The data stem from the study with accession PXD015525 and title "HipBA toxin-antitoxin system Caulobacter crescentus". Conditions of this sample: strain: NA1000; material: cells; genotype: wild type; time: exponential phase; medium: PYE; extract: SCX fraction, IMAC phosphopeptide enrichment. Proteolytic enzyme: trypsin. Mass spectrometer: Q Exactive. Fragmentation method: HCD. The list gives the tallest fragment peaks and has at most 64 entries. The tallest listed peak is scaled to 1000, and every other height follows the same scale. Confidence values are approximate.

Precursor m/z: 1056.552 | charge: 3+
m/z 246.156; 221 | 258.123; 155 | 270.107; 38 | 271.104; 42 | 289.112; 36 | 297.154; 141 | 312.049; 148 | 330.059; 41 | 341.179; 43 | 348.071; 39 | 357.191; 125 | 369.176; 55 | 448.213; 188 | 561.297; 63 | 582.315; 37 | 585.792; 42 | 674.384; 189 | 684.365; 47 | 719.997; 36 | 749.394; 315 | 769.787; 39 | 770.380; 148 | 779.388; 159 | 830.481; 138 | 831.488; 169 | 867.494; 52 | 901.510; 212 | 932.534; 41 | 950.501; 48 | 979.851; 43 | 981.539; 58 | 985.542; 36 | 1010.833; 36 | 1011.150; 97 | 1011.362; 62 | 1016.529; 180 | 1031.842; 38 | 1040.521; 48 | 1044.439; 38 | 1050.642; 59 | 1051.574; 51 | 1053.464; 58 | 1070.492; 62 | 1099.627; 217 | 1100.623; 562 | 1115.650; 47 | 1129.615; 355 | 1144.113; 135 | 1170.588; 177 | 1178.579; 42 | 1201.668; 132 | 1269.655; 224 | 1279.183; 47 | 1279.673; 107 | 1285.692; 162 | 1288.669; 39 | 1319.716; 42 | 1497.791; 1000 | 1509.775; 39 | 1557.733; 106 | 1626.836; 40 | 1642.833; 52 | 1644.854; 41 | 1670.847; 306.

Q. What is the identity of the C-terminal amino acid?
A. Arginine (R).

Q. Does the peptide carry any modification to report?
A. The answer is no.

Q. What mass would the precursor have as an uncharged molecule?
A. Applying (m/z − 1.00728) × 3 yields 3166.634 Da.

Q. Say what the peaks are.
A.
246.16  y2
258.12  b2
270.11  int. PDG
271.10  int. SNS-H2O
289.11  int. SNS
357.19  b3
369.18  int. PDGV
448.21  y4
561.30  y5
585.79  b10++
674.38  y6
749.39  y14++
770.38  b14-H2O++
779.39  b14++
901.51  y8
1016.53  y9
1129.62  y10
1170.59  b10
1269.66  b11
1285.69  y12
1497.79  y14
1670.85  b15

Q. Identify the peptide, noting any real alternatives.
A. AWVLLNRDSDVSNSLPDGVLDNILISDAR
ID confidence: 99%

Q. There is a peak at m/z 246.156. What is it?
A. That peak, m/z 246.156, is y2: the last 2 residues (AR), charge 1+.

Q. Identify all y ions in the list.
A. y2, y4, y5, y6, y8, y9, y10, y12 and y14.

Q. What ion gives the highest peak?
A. The ion y14 gives the peak at m/z 1497.791; it corresponds to the last 14 residues (PDGVLDNILISDAR), charge 1+.